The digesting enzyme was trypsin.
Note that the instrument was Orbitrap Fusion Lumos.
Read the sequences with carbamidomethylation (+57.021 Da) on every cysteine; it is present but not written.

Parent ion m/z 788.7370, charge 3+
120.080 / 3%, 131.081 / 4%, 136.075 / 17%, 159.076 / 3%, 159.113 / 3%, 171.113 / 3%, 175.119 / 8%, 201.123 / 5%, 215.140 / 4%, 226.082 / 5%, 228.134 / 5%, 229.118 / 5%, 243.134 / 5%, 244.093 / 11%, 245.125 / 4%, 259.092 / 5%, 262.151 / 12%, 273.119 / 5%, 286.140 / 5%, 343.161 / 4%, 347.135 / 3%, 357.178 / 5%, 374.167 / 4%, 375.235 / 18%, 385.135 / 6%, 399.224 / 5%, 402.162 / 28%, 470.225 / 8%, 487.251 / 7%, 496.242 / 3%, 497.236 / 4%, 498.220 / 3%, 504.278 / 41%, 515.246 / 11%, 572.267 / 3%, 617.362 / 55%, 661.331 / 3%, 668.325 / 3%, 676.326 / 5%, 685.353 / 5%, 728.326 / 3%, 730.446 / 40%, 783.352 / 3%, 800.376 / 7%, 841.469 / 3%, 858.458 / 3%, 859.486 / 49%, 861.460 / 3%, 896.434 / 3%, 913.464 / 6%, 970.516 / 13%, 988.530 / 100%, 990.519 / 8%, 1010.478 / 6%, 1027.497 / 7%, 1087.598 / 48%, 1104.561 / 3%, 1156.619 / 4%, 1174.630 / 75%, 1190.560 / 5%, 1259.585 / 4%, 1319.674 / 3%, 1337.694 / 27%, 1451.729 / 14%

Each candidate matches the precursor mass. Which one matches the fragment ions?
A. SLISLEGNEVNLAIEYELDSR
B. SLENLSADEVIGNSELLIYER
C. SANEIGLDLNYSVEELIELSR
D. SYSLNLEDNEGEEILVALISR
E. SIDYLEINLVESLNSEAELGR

The answer is C, SANEIGLDLNYSVEELIELSR.

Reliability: very high, 99%
Marked peaks: 988.530 = y_8, 1174.630 = y_10, 617.362 = y_5, 859.486 = y_7, 1087.598 = y_9, 504.278 = y_4, 730.446 = y_6, 402.162 = b_4, 1337.694 = y_11, 375.235 = y_3, 136.075 = imm Y, 1451.729 = y_12, 970.516 = y_8-H2O, 262.151 = y_2, 244.093 = NE internal, 515.246 = b_5, 175.119 = y_1, 487.251 = y_4-NH3, 1027.497 = b_10, 800.376 = b_8, 1010.478 = b_10-NH3, 913.464 = b_9, 385.135 = b_4-NH3, 357.178 = NEI internal, 286.140 = GLD internal, 1190.560 = b_11, 228.134 = LN internal, 243.134 = EI internal, 229.118 = LD internal, 259.092 = EE internal, 273.119 = b_3, 685.353 = b_7, 226.082 = NE-H2O internal, 399.224 = IGLD internal, 201.123 = LS internal, 245.125 = a_3, 1259.585 = b_12-H2O, 343.161 = DLN internal, 374.167 = a_4, 1156.619 = y_10-H2O, 497.236 = b_5-H2O, 215.140 = EI-CO internal, 131.081 = a_2, 1319.674 = y_11-H2O, 159.076 = b_2, 498.220 = b_5-NH3, 572.267 = b_6, 668.325 = b_7-NH3, 171.113 = IG internal, 896.434 = b_9-NH3, 783.352 = b_8-NH3